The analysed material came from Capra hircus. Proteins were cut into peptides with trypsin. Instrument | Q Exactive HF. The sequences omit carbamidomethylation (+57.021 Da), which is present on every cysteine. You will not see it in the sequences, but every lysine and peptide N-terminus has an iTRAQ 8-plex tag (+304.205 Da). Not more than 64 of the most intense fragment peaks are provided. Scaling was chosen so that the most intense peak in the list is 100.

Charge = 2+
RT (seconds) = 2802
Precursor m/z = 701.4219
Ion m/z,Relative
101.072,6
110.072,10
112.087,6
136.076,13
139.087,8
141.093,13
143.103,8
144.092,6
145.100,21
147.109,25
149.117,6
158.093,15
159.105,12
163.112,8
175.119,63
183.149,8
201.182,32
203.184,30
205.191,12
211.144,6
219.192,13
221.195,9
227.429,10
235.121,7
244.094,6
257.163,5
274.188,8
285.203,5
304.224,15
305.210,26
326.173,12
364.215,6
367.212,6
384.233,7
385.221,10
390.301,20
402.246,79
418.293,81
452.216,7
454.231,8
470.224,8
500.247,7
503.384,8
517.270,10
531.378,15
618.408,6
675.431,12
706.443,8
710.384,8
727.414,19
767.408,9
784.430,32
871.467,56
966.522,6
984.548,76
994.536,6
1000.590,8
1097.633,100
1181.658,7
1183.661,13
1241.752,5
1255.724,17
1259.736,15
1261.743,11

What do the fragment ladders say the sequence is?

The uncharged mass of the precursor at m/z 701.4219 (2+) is 1400.829 Da.

Start at 19.018 (water plus a proton) and follow the y series from the C-terminus:
y1 175.119: +156.101 = R
y2 274.188: +99.069 = V
y3 402.246: +128.058 = Q
y4 517.270: +115.024 = D
y6 727.414: +210.144 = tentatively L/I + P, order unknown
y7 784.430: +57.016 = G
y8 871.467: +87.037 = S
y9 984.548: +113.081 = L/I
Last y -> MH+ (whole peptide): 417.29 = L/I with the terminal +304.21

b ions: N-terminus first, starting mass one proton (1.007):
b1 418.293: +417.286 = L/I with the terminal +304.21
b2 531.378: +113.085 = L/I
b3 618.408: +87.030 = S
b4 675.431: +57.023 = G
b(n) 1000.590: +325.159 = a stretch that the mass alone does not identify
Going from the last b ion to the whole peptide (MH+ minus water): 383.24 = a stretch that the mass alone does not identify

These singly charged ions give only part of the sequence: LLSG(210.144 Da)DQVR. Any L could be I.

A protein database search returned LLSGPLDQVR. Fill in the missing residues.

PL accounts for the 210.144 gap (calc. 210.137).
Peptide mass: 1400.829 Da (calculated).

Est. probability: 99%
Peak assignments: 101.072 Imm-Q | 112.087 Imm-R-17 | 158.093 y1-17 | 175.119 y1 | 183.149 PL-28 internal | 211.144 PL internal | 244.094 DQ internal | 257.163 y2-17 | 274.188 y2 | 305.210 cleaved tag | 326.173 PLD internal | 364.215 y6^2+ | 384.233 y3-18 | 385.221 y3-17 | 390.301 a1 | 402.246 y3 | 418.293 b1 | 454.231 PLDQ internal | 500.247 y4-17 | 503.384 a2 | 517.270 y4 | 531.378 b2 | 618.408 b3 | 675.431 b4 | 710.384 y6-17 | 727.414 y6 | 767.408 y7-17 | 784.430 y7 | 871.467 y8 | 966.522 y9-18 | 984.548 y9 | 1000.590 b7